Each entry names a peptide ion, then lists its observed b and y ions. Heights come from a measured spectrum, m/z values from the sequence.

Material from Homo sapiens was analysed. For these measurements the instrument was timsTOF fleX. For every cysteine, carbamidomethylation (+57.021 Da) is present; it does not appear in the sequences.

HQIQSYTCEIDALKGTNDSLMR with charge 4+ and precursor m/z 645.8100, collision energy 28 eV
266.1248 50 b2
368.1763 54 y6^2
429.7089 75 b7^2
506.2755 46 y4
507.2674 54 b4
509.7242 94 b8^2
511.2584 98 y9^2
567.8004 58 y10^2
574.2455 43 b9^2
594.2994 27 b5
603.3190 63 y11^2
621.3025 46 y5
660.8325 100 y12^2
717.3745 50 y13^2
723.8195 52 b12^2
735.3454 28 y6
757.3628 56 b6
780.3616 45 b13^2
781.8958 57 y14^2
836.3931 46 y7
861.9111 58 y15^2
872.9198 74 b15^2
893.4146 32 y8
912.4349 39 y16^2
1021.5095 23 y9
1147.4836 34 b9
1320.6576 34 y12

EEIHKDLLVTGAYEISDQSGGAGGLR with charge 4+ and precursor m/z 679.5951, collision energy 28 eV
265.6559 41 y6^2
345.2245 64 y3
401.7119 50 y9^2
402.2459 26 y4
459.2254 30 y10^2
473.2831 23 y5
489.7664 54 b8^2
530.3045 29 y6
539.3006 83 b9^2
587.3260 91 y7
589.8244 45 b10^2
623.8047 30 y13^2
637.3304 12 b5
653.8537 41 b12^2
674.3580 98 y8
705.3364 30 y14^2
735.3854 42 b13^2
799.9067 100 b14^2
802.4166 79 y9
856.4487 42 b15^2
899.9647 12 b16^2
917.4435 4 y10
957.4782 29 b17^2
978.5255 25 b8
1004.4756 29 y11
1021.5075 29 b18^2
1077.5939 10 b9
1157.5635 27 b22^2
1172.5983 22 y23^2
1178.6416 5 b10
1306.7002 33 b12

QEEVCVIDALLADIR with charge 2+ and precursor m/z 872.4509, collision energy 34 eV
258.1085 100 b2
288.2030 47 y2
474.2671 16 y4
486.2195 42 b4
587.3511 48 y5
646.2501 38 b5
700.4352 65 y6
771.4723 30 y7
858.4026 36 b7
886.4993 28 y8
999.5833 67 y9
1157.5507 8 b10
1258.6824 27 y11
1357.7509 25 y12

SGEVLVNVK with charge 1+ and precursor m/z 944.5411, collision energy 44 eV
246.1812 71 y2
360.2242 87 y3
459.2926 60 y4
486.2558 66 b5
572.3766 64 y5
585.3243 81 b6
699.3672 76 b7
798.4356 77 b8
800.4876 100 y7

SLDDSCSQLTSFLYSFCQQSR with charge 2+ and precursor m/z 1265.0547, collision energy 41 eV
518.2681 100 y4
678.2988 28 y5
893.3306 29 b8
912.3992 84 y7
1006.4146 68 b9
1075.4625 84 y8
1107.4623 77 b10

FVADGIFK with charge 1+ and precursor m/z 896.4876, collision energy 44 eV
294.1812 59 y2
464.2867 46 y4
490.2296 37 b5
579.3137 78 y5
603.3137 100 b6
650.3508 44 y6

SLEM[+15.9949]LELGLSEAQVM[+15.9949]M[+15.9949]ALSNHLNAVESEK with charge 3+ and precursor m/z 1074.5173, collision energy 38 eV
832.4121 46 b7
889.4335 10 b8
889.4625 79 y8
1002.4799 100 y18^2
1002.5176 37 b9
1089.5497 42 b10
1110.5172 75 y20^2
1167.0592 73 y21^2
1195.5699 34 y22^2
1567.7563 39 y28^2

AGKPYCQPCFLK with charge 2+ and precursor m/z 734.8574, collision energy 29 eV
664.3487 84 y5
805.3661 75 b7
952.4379 99 y7
1062.4496 100 b9
1209.5179 47 b10
1212.5540 77 y9
1322.6021 57 b11

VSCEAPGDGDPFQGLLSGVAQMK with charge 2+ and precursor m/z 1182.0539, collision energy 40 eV
278.1533 95 y2
633.3389 95 y6
816.3193 100 b8
833.4550 80 y8
988.3677 73 b10

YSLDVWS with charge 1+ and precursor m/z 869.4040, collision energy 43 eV
364.1867 38 b3
391.1976 66 y3
479.2137 100 b4
578.2820 82 b5
619.3086 57 y5
706.3406 74 y6
764.3614 59 b6